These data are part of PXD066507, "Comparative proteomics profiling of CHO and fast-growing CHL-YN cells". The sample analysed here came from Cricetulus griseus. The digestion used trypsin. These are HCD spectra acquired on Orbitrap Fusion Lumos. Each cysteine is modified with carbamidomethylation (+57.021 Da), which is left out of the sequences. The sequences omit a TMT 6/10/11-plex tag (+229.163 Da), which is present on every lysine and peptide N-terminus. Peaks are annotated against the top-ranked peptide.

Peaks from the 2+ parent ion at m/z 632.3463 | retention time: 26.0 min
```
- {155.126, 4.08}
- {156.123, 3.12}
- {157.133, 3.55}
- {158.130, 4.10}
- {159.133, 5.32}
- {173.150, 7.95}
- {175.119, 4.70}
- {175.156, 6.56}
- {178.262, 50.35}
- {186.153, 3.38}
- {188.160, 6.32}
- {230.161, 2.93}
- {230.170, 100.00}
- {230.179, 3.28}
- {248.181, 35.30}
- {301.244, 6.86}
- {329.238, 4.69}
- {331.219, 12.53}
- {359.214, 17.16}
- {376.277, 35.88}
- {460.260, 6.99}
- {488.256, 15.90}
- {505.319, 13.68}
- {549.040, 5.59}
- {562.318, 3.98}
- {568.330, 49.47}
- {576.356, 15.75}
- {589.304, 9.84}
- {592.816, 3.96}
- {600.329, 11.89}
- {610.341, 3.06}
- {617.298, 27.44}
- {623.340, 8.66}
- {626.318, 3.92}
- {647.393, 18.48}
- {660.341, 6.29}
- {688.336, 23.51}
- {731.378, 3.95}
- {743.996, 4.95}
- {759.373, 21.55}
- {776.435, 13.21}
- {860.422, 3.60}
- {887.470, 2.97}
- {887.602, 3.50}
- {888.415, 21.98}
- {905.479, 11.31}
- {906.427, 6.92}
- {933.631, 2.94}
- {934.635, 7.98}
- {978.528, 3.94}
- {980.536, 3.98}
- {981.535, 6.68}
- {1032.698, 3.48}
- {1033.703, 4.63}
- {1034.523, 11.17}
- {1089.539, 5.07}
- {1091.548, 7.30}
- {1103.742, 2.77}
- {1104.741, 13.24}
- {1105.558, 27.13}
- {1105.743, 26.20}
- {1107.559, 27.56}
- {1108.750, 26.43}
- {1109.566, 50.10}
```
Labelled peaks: 376.28 is y1 | 505.32 is y2 | 576.36 is y3 | 647.39 is y4 | 776.44 is y5 | 905.48 is y6 | 359.21 is b1 | 488.26 is b2 | 617.30 is b3 | 688.34 is b4 | 759.37 is b5 | 888.42 is b6 | 887.47 is y6-H2O | 331.22 is a1 | 460.26 is a2 | 589.30 is a3 | 660.34 is a4 | 731.38 is a5 | 860.42 is a6 | 623.34 is prec-H2O²⁺ | 230.17 is whole tag
Call: EEEAAEK
Certainty: very strong
Could also be: -
Calculated monoisotopic mass: 1262.6760 Da | Intensity explained: 45% | Backbone bonds with an ion: 6 of 6 | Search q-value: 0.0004